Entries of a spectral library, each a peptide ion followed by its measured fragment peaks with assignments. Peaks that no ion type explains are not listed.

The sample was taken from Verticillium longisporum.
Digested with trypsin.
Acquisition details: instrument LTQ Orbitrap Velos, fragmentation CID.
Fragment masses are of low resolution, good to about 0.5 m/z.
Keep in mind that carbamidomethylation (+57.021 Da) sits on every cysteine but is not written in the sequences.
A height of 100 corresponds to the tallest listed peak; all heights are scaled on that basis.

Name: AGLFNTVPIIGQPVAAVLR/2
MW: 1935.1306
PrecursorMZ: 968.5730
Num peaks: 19
387.30 2 y3+
586.32 4 b6-H2O+
667.13 2 y13++
675.44 3 a7+
685.64 31 b7-H2O+
686.41 37 b7-NH3+
687.44 3 b7-NH3+ isotope
725.59 6 y7+
853.56 9 y8+
910.66 14 y9+
911.76 7 y9+ isotope
1023.69 5 y10+
1024.59 2 y10+ isotope
1026.69 6 b10+
1211.48 9 b12+
1216.73 2 y12-NH3+
1233.74 100 y12+
1234.73 59 y12+ isotope
1433.84 4 y14+
Confidence in the match: confident, 99%